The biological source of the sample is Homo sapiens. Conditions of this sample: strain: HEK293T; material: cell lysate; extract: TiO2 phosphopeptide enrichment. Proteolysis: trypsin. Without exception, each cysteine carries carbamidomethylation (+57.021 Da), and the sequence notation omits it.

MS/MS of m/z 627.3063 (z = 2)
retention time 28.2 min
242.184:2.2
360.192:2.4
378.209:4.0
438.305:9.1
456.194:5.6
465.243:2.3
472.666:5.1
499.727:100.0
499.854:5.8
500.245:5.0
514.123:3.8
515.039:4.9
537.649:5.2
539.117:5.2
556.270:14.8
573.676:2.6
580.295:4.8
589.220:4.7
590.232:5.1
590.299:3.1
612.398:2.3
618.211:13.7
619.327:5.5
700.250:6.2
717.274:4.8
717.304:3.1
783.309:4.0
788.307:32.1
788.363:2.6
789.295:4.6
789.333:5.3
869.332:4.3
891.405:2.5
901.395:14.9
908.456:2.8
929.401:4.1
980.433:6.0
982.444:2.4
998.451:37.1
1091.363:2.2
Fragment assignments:
m/z 589.220: y4
m/z 717.274: y5
m/z 788.307: y6
m/z 901.395: y7
m/z 998.451: y8
m/z 499.727: y8 2+
m/z 556.270: y9 2+
m/z 700.250: y5-NH3
m/z 891.405: b8-NH3
Sequences that fit:
* AALPIAQY(+79.97)GNR | 99%
Elemental formula: C52H85N16O18P; Theoretical neutral mass: 1252.5965 Da; Explained intensity: 61%; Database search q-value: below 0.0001; Species: Homo sapiens